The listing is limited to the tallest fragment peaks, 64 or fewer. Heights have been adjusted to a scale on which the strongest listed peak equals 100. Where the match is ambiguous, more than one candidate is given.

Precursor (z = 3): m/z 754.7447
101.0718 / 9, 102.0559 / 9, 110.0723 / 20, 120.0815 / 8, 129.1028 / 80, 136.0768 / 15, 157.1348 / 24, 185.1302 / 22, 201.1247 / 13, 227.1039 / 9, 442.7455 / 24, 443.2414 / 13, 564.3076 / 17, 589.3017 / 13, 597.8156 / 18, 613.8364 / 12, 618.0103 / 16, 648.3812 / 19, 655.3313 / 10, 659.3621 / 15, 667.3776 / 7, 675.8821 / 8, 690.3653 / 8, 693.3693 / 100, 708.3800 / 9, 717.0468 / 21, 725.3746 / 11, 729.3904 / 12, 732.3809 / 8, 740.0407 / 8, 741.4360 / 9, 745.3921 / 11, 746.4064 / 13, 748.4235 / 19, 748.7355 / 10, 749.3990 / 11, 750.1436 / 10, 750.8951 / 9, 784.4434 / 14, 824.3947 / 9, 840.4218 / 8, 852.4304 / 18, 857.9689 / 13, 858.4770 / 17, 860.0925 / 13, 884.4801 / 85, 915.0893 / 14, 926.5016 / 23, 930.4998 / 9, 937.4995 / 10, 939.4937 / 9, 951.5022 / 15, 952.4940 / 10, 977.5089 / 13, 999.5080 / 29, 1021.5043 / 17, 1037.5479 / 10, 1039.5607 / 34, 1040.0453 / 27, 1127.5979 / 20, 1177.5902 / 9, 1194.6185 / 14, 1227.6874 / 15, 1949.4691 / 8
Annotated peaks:
101.0718 Q immonium
102.0559 E immonium
110.0723 H immonium
120.0815 F immonium
157.1348 a2
185.1302 b2
442.7455 y7^2
564.3076 y9^2
613.8364 y10^2
659.3621 y5
693.3693 y17^3
717.0468 y18^3
729.3904 b13-H2O^2
748.7355 precursor-H2O^3
784.4434 y13^2
824.3947 b7
857.9689 y14^2
858.4770 y14^2 isotope
884.4801 y7
926.5016 y15^2
937.4995 b8
999.5080 y8
1039.5607 y17^2
1127.5979 y9
Best hit: IAPEHFELVVKDPQQWLGR
Estimated confidence: 99%
Modified residues: none | Chemical formula: C105H160N28O28 | Monoisotopic mass: 2261.1957 Da | Bonds covered: 12 of 18 | Precursor neutral mass: 2261.212 Da

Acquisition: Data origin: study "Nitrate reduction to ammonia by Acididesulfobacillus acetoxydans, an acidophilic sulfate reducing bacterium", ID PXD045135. Source organism: Acididesulfobacillus acetoxydans. Experimental condition: strain: DSM 29876; material: cells; medium: anoxic basal medium with glycerol and yeast extract; time: mid-exponential phase; treatment: sulfate as electron acceptor (20 mM sulfate). Digestion: trypsin. Data were collected with HCD fragmentation on Orbitrap Exploris 480.